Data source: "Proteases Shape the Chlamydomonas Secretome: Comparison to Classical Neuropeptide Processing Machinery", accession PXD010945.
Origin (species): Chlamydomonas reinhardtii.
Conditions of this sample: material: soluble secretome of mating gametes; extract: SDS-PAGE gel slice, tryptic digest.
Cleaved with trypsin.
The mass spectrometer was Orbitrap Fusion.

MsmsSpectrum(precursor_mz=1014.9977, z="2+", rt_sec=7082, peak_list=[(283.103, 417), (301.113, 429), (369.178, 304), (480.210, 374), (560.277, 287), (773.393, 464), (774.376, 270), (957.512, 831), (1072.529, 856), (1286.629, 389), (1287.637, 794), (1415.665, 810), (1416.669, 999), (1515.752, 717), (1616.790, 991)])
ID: QGDITVEDVDAIVNAANER
Estimated confidence: 90%
Formula: C83H137N25O34
Matched intensity: 61%
Cleavages seen: 7 of 18
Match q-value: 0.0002
From protein: Macro domain-containing protein (CHLRE_07g336850v5, A0A2K3DK97)
Protein's organism: Chlamydomonas reinhardtii
Residues whose order the peaks leave open: Q1-D3, I4-V6, D8-V9, A11-I12, V13-N14, A15-R19
Peak assignments: b3-H2O at 283.103, b3 at 301.113, y5 at 560.277, y7 at 773.393, y9 at 957.512, y10 at 1072.529, y12 at 1286.629, y13 at 1415.665, y13 13C at 1416.669